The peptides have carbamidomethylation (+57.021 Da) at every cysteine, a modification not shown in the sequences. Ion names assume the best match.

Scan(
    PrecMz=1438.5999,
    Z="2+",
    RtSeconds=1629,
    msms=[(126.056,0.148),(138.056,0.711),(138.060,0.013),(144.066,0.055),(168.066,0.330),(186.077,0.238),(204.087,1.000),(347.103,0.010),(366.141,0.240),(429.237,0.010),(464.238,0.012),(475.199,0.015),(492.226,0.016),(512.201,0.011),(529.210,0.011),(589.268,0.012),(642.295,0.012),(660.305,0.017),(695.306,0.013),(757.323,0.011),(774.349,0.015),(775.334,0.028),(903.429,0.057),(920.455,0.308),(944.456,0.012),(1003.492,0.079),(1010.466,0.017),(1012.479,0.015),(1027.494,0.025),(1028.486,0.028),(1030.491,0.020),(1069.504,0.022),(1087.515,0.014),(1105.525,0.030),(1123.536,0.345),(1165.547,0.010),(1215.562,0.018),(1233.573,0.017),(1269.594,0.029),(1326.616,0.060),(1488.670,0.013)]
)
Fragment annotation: y4 = 492.23, b4 = 429.24, b5 +C = 589.27, b6 +A = 660.31, b7 +N = 774.35, y4-NH3 = 475.20, b6-H2O = 642.30, b7-NH3 = 757.32, oxonium HexNAc fragment = 138.06, oxonium HexNAc fragment = 144.07, oxonium HexNAc-2H2O = 168.07, oxonium HexNAc-H2O = 186.08, oxonium HexNAc = 204.09, oxonium HexHexNAc = 366.14, oxonium HexHexNAcFuc = 512.20, Y0 = 920.46, Y1 = 1123.54, Y1+Fuc = 1269.59, Y2 = 1326.62, Y3 = 1488.67
Possible peptides: {"LSVECANK, glycosylated (about 1956 Da of glycan, composition uncertain)": "probable, 90%"}

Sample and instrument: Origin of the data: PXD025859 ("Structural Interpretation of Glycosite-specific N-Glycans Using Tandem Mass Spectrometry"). Conditions of this sample: organism: Mus musculus; material: brain; treatment: untreated; extract: MAX glycopeptide enrichment. Protein cleavage by trypsin. The mass spectrometer used was Orbitrap Fusion Lumos, with HCD as the fragmentation method.